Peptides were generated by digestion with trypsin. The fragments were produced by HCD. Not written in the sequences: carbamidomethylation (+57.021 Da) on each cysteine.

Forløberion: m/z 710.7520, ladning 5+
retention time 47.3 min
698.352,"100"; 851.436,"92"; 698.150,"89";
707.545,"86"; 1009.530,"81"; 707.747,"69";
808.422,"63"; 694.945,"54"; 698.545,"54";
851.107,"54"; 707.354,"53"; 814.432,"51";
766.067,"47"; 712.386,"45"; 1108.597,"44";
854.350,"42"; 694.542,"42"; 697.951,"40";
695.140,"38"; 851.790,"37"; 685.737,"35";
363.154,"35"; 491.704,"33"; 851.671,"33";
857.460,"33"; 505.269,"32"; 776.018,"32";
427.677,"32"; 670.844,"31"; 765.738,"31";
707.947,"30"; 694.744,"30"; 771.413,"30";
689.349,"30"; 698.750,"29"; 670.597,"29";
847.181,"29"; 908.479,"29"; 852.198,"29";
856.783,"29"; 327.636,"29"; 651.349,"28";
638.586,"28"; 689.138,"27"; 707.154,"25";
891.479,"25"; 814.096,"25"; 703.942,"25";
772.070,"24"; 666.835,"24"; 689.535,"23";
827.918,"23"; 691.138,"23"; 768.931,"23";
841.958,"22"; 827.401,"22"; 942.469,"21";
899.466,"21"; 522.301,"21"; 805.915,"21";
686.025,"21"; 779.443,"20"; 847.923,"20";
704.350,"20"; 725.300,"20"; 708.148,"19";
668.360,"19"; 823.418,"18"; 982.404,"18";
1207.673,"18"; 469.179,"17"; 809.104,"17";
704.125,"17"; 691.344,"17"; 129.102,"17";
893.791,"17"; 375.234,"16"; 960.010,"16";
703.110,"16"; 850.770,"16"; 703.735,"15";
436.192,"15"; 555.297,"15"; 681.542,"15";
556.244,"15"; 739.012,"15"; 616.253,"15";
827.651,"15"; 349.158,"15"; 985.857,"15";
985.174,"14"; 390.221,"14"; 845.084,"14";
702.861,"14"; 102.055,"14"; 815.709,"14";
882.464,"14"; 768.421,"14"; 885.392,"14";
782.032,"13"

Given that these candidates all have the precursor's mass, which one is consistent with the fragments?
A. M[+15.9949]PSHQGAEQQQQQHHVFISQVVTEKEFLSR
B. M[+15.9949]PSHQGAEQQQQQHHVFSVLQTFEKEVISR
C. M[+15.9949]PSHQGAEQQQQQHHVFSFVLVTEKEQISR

Final answer: A, M[+15.9949]PSHQGAEQQQQQHHVFISQVVTEKEFLSR.

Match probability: 0.99
Ion assignments: 375.234 [y3] | 522.301 [y4] | 651.349 [y5] | 779.443 [y6] | 390.221 [y6(2+)] | 908.479 [y7] | 1009.530 [y8] | 505.269 [y8(2+)] | 1108.597 [y9] | 1207.673 [y10] | 668.360 [y11(2+)] | 768.421 [y13(2+)] | 841.958 [y14(2+)] | 891.479 [y15(2+)] | 960.010 [y16(2+)] | 686.025 [y17(3+)] | 771.413 [y19(3+)] | 814.096 [y20(3+)] | 856.783 [y21(3+)] | 899.466 [y22(3+)] | 942.469 [y23(3+)] | 985.174 [y25(3+)] | 469.179 [b4] | 327.636 [b6(2+)] | 725.300 [b7] | 363.154 [b7(2+)] | 854.350 [b8] | 427.677 [b8(2+)] | 982.404 [b9] | 491.704 [b9(2+)] | 739.012 [b19(3+)] | 697.951 [precursor-64(5+)] | 707.154 [precursor-18(5+)] | 707.354 [precursor-17(5+)] | 102.055 [E immonium] | 698.150 [precursor-64(5+) 13C] | 698.352 [precursor-64(5+) 13C2] | 814.432 [y20(3+) 13C]